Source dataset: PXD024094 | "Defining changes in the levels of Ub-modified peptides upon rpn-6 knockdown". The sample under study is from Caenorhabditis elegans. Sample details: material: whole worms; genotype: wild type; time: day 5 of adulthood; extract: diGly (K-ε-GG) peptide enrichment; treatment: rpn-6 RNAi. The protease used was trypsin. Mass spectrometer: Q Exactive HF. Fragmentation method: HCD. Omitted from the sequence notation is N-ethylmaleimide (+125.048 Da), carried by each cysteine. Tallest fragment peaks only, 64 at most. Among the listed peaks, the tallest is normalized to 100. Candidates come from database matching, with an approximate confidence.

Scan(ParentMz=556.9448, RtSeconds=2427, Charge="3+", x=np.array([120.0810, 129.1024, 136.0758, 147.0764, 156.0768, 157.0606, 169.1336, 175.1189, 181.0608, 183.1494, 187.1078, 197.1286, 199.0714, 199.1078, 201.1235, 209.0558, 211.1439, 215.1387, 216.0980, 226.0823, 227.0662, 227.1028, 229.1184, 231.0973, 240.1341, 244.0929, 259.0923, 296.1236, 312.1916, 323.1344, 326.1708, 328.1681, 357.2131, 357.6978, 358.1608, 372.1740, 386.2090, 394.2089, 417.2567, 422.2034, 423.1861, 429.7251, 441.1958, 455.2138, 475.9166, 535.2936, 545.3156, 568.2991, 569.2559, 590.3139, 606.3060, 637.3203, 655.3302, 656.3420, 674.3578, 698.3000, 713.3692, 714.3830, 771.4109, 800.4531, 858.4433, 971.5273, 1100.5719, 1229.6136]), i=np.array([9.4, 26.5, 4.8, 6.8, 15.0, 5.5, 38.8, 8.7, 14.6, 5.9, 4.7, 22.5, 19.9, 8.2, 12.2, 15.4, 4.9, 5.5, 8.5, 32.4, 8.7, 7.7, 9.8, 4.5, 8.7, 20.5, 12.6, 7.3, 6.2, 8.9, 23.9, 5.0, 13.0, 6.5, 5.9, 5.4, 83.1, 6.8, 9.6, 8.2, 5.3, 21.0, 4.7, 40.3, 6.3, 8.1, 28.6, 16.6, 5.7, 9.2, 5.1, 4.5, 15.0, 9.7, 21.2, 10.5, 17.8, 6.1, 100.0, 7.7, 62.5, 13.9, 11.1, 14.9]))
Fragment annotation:
internal PV-CO: 169.1336
y1: 175.1189
internal PV: 197.1286
internal PE-CO: 199.1078
internal IS: 201.1235
a2: 216.0980
b2-H2O: 226.0823
b2-NH3: 227.0662
internal PE: 227.1028
internal VE: 229.1184
internal EE-CO: 231.0973
b2: 244.0929
internal EE: 259.0923
b3-H2O: 323.1344
internal PVE: 326.1708
internal VEE: 358.1608
internal EEI: 372.1740
y5(2+): 386.2090
y2: 417.2567
b4-H2O: 422.2034
b4-NH3: 423.1861
y6(2+): 429.7251
internal PVEE: 455.2138
y11(3+): 475.9166
y3: 545.3156
internal PVEEI: 568.2991
b5: 569.2559
y9-H2O(2+): 606.3060
internal PVEEIS: 655.3302
y4-H2O: 656.3420
y4: 674.3578
b6: 698.3000
y11(2+): 713.3692
y5: 771.4109
y6: 858.4433
y7: 971.5273
y8: 1100.5719
y9: 1229.6136
Interpretation: ENPVEEISPEQK[GG]R [99%]
PTMs: a diglycine remnant of ubiquitin on K12
Chemical formula: C69H113N21O27
Mass error: +0.7 ppm
Bond coverage: 10 of 12
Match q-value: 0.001
Observed mass: 1667.813 Da
Residues whose order the peaks leave open: E1-N2, P3-V4